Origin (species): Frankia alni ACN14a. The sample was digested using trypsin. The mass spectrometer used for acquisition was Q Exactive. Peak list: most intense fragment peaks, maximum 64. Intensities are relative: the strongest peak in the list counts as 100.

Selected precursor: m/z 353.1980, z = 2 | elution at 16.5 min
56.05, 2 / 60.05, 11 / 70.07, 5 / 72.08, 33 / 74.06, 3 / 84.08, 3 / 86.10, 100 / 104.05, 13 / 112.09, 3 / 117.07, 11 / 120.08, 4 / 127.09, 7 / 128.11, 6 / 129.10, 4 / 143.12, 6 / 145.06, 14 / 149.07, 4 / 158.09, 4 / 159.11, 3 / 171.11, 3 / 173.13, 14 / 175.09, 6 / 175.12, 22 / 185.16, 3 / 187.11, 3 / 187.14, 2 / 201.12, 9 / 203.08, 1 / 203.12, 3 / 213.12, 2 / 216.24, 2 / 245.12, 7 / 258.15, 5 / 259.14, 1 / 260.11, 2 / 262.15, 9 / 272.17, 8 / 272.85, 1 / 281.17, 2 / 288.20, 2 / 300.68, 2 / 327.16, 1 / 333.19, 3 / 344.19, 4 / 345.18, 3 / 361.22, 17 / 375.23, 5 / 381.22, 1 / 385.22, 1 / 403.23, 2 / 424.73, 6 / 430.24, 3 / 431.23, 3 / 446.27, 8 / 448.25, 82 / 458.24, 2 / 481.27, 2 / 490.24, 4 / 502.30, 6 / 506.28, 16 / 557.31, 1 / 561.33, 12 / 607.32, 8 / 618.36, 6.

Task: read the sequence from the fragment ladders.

Precursor m/z 353.1980, charge 2+, neutral mass 704.381 Da.

Reading the y ions from the C-terminus, with water plus a proton (19.018) as the start:
y1 175.12: +156.10 = R
y2 262.15: +87.03 = S
y3 361.22: +99.07 = V
y4 448.25: +87.03 = S
y5 561.33: +113.08 = L/I
y6 618.36: +57.03 = G
Intact peptide (MH+) less the final y ion: 87.03 = S

b series from the N-terminal end, starting value H+ (1.007):
b2 145.06: +144.05 = perhaps G + S (order unknown)
b3 258.15: +113.09 = L/I

Result: SGLSVSR, 704.382 Da (calculated). Note that the steps do not separate L from I.

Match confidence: 99%
Fragment matches:
* 175.12 = y1 +R
* 262.15 = y2 +S
* 361.22 = y3 +V
* 448.25 = y4 +S
* 561.33 = y5 +L
* 281.17 = y5 2+
* 618.36 = y6 +G
* 145.06 = b2 +SG
* 258.15 = b3 +L
* 158.09 = y1-NH3
* 245.12 = y2-NH3
* 430.24 = y4-H2O
* 431.23 = y4-NH3
* 300.68 = y6-H2O 2+
* 327.16 = b4-H2O
* 60.05 = a1
* 117.07 = a2
* 143.12 = int(GL-CO)
* 159.11 = int(SV-CO)
* 171.11 = int(GL)
* 173.13 = int(LS-CO)
* 187.11 = int(SV)
* 201.12 = int(LS)
* 72.08 = Imm-V
* 86.10 = Imm-L/I
* 112.09 = Imm-R-NH3